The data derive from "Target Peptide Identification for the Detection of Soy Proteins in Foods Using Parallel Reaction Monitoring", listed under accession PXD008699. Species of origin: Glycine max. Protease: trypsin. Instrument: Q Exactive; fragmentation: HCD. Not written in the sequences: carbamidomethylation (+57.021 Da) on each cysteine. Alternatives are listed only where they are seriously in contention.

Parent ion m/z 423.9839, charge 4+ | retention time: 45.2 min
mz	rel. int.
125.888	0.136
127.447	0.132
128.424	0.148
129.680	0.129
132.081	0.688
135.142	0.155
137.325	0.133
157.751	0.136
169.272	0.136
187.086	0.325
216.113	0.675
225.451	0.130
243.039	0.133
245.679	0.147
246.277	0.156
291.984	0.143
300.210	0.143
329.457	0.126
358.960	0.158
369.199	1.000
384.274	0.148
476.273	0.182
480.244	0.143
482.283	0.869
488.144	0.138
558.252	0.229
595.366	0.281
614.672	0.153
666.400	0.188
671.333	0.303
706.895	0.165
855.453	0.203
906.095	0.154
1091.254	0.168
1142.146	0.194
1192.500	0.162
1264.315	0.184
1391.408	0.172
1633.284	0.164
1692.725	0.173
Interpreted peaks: y3 +GHR = 369.199, y4 +L = 482.283, y5 +I = 595.366, y6 +A = 666.400, a2 = 216.113
Peptide: GWGADDKAIIAILGHR (very likely, 90%)
PTMs: none | Chemical formula: C76H121N23O21 | Monoisotopic mass: 1691.9107 Da | Mass error: -2.5 ppm | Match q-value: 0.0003 | Neutral mass: 1691.906 Da | Order not shown by the fragments: G1-I10, G14-R16